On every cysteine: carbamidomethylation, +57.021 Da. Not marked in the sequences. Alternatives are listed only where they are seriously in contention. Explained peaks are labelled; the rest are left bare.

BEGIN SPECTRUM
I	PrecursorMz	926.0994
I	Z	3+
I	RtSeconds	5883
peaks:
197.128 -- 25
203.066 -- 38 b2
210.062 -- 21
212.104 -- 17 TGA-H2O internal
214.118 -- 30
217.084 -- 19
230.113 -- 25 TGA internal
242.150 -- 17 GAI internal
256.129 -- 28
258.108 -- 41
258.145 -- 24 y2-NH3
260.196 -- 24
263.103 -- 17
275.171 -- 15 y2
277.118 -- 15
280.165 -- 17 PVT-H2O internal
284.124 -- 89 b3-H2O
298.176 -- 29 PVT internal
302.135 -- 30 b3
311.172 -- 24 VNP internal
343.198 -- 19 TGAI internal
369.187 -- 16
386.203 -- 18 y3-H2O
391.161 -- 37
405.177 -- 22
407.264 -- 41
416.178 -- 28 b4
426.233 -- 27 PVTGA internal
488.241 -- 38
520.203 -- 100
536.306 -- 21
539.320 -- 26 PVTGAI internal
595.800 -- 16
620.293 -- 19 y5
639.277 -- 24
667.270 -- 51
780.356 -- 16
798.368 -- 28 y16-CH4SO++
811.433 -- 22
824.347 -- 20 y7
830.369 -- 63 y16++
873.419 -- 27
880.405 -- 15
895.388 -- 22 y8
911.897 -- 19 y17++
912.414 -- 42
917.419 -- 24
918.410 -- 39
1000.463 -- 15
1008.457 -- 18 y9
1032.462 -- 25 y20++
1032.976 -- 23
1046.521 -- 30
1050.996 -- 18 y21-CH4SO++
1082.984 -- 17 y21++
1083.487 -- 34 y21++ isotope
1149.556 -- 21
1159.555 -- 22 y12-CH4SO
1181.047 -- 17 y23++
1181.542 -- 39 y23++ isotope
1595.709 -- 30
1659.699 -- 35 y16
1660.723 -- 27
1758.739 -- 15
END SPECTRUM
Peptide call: DSVNPVTGAIYPSDHGSALAGM(+15.99)SEEQK (fairly confident)
Mods: oxidation on M22
Chemical formula: C116H182N32O45S
Error: +3.8 ppm
Matched intensity: 47%
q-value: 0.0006
Order taken from the database: D1-S2, P5-V6, G8-I10, P12-A18, G21-M22, S23-E25, Q26-K27

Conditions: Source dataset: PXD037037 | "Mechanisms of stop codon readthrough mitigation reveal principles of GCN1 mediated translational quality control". Species listed for the study: Caenorhabditis elegans and Homo sapiens. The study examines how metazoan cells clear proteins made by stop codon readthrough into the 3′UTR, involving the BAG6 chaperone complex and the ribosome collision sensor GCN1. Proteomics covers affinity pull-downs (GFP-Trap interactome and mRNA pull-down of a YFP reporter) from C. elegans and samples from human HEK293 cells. Protease used: trypsin. Mass spectrometer Q Exactive HF, fragmentation HCD.